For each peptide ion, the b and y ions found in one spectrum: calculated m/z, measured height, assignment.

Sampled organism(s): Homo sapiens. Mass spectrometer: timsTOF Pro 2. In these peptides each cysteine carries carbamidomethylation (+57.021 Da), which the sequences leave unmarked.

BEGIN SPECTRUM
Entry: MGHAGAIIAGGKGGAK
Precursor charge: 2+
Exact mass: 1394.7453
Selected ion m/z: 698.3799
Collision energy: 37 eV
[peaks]
326.128  54 "b3"
397.165  62 "b4"
525.224  28 "b6"
645.368  26 "y8"
758.452  52 "y9"
822.429  100 "b9"
871.536  16 "y10"
936.472  12 "b11"
999.595  26 "y12"
1070.632  44 "y13"
END SPECTRUM

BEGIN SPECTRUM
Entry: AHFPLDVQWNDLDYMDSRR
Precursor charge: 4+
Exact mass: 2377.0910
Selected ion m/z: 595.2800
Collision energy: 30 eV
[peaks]
341.171  38 "b6++"
356.172  42 "b3"
414.195  30 "y6++"
418.252  54 "y3"
453.224  16 "b4"
471.709  18 "y7++"
528.251  61 "y8++"
566.309  14 "b5"
585.764  57 "y9++"
642.786  52 "y10++"
681.336  40 "b6"
735.825  29 "y11++"
780.404  18 "b7"
799.854  100 "y12++"
827.383  44 "y6"
908.462  8 "b8"
1055.494  28 "y8"
1170.521  30 "y9"
END SPECTRUM

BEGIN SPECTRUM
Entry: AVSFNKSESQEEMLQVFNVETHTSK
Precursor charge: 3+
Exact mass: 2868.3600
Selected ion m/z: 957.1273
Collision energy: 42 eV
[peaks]
472.251  54 "y4"
531.764  60 "y9++"
573.299  24 "y5"
581.299  61 "y10++"
604.283  13 "b11++"
668.804  100 "b12++"
702.342  39 "y6"
734.325  43 "b13++"
734.383  35 "b7"
801.410  24 "y7"
854.896  27 "b15++"
863.426  48 "b8"
896.433  29 "y15++"
904.430  26 "b16++"
915.453  12 "y8"
950.458  12 "b9"
960.462  52 "y16++"
1062.521  62 "y9"
1161.590  42 "y10"
1176.063  27 "y20++"
1207.559  50 "b11"
1289.648  48 "y11"
1306.619  56 "y22++"
1336.602  54 "b12"
1350.135  50 "y23++"
1580.726  12 "b14"
END SPECTRUM

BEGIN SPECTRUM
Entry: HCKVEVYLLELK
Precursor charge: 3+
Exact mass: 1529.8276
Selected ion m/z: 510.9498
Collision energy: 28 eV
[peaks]
260.197  100 "y2"
298.097  12 "b2"
458.721  58 "b7++"
502.324  31 "y4"
515.263  49 "b8++"
615.408  58 "y5"
654.303  51 "b5"
753.371  14 "b6"
778.471  61 "y6"
877.539  51 "y7"
916.435  13 "b7"
END SPECTRUM

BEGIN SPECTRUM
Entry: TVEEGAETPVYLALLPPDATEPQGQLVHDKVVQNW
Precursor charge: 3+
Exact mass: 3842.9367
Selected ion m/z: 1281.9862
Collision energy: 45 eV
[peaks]
330.166  13 "b3"
459.209  30 "b4"
516.230  32 "b5"
716.310  62 "b7"
888.457  61 "y7"
1081.037  80 "y19++"
1129.564  36 "y20++"
1278.166  100 "y23++"
1289.626  66 "b12"
1473.747  28 "b14"
1514.301  63 "y27++"
1564.824  53 "y28++"
1586.831  41 "b15"
END SPECTRUM

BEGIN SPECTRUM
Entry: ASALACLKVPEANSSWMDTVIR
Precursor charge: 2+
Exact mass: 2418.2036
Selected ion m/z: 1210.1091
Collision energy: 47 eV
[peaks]
414.235  20 "b5"
488.319  50 "y4"
687.349  89 "b7"
914.513  100 "b9"
1208.573  56 "y10"
1211.645  41 "b12"
1505.705  63 "y13"
1604.774  19 "y14"
END SPECTRUM

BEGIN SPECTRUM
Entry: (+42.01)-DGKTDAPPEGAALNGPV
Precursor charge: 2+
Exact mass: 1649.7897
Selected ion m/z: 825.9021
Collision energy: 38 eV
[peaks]
444.209  81 "b4"
570.325  49 "y6"
727.326  76 "b7"
827.426  65 "y9"
1010.443  35 "b10"
1081.480  51 "b11"
1207.595  55 "y13"
1308.643  100 "y14"
1436.738  53 "y15"
END SPECTRUM

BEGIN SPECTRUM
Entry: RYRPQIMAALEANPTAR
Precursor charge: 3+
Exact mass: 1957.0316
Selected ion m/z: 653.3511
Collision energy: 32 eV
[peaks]
444.257  41 "y4"
476.273  28 "b3"
629.335  14 "y12++"
629.337  30 "y6"
757.898  77 "b13++"
758.379  100 "y7"
871.463  27 "y8"
1013.537  13 "y10"
1144.578  84 "y11"
END SPECTRUM

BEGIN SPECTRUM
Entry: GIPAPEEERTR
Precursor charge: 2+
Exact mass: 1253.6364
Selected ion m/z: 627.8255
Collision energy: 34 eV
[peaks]
432.268  69 "y3"
561.310  56 "y4"
690.353  100 "y5"
916.448  12 "y7"
987.485  77 "y8"
1084.538  26 "y9"
END SPECTRUM

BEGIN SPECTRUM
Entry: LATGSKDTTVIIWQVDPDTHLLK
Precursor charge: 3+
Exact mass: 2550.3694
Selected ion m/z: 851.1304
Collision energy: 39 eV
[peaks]
544.303  16 "b11++"
558.325  94 "b6"
583.314  17 "y10++"
600.845  21 "b12++"
676.354  84 "y11++"
693.885  78 "b13++"
732.896  78 "y12++"
823.467  90 "y7"
938.494  84 "y8"
974.515  51 "b10"
1037.563  100 "y9"
1087.599  89 "b11"
1200.683  79 "b12"
1351.700  16 "y11"
1386.763  76 "b13"
END SPECTRUM

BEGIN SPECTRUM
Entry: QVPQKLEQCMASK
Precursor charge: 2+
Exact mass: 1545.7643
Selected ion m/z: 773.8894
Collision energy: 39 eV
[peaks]
305.182  70 "y3"
325.187  40 "b3"
436.222  62 "y4"
596.253  26 "y5"
724.312  72 "y6"
853.354  32 "y7"
966.438  41 "y8"
1094.533  100 "y9"
1319.645  72 "y11"
END SPECTRUM

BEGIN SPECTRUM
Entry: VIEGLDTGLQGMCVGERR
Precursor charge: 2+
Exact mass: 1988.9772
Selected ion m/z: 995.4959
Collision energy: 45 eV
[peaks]
331.220  60 "y2"
512.308  42 "b5"
616.353  100 "y5"
627.335  56 "b6"
728.383  21 "b7"
1092.504  90 "y9"
1659.772  77 "b16"
END SPECTRUM